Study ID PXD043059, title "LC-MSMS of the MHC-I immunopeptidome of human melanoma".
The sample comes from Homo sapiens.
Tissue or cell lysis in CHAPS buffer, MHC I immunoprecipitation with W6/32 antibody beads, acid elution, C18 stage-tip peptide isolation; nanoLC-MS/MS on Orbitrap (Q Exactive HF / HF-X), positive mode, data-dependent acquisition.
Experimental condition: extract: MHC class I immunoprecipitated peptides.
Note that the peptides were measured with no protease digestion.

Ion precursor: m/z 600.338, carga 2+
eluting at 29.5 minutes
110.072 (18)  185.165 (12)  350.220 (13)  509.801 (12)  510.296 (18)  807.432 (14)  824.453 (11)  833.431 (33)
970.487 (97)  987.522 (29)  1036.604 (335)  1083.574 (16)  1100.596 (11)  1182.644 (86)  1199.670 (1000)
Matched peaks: 987.522 = y7 | 1100.596 = y8 +L | 350.220 = b3 +VLH | 509.801 = b8(2+) | 833.431 = y6-17 | 970.487 = y7-17 | 1083.574 = y8-17 | 185.165 = a2 | 1199.670 = precursor | 110.072 = imm. H
Best candidate: VLHNLRERY [probable, 90%]
Modified residues: none
Elemental formula: C53H86N18O14
Matched intensity: 73%
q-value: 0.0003
Observed mass: 1198.661 Da
Order taken from the database: N4-R8